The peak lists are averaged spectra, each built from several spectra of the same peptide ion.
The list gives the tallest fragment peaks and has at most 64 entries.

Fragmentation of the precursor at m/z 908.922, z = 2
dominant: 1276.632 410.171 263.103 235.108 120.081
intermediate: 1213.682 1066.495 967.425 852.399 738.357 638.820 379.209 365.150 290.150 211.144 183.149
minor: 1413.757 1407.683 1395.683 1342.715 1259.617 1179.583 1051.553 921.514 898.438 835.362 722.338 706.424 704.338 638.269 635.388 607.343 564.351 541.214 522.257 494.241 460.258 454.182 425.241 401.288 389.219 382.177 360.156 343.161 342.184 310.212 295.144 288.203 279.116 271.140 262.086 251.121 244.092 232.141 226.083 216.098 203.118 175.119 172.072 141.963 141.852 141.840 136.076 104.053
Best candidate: DFFMPIVDNPFDFGR
Probability: 0.99
Alternatives: none in contention
PTMs: none | Calculated mass: 1815.8290 Da | Species: Escherichia coli
Labelled peaks:
104.053 → M immonium
120.081 → F immonium
175.119 → y1
183.149 → int PI-CO
211.144 → int PI
232.141 → y2
235.108 → a2
251.121 → int FM-CO
263.103 → b2
279.116 → int FM
295.144 → int FF
310.212 → int PIV
342.184 → int MPI
360.156 → int PFD
379.209 → y3
382.177 → a3
410.171 → b3
425.241 → int PIVD
494.241 → y4
541.214 → b4
638.269 → b5
638.820 → y11++
704.338 → y12++
738.357 → y6
852.399 → y7
967.425 → y8
1066.495 → y9
1179.583 → y10
1259.617 → y11-NH3
1276.632 → y11
1407.683 → y12

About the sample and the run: Sample origin: Escherichia coli. Fragmentation = HCD.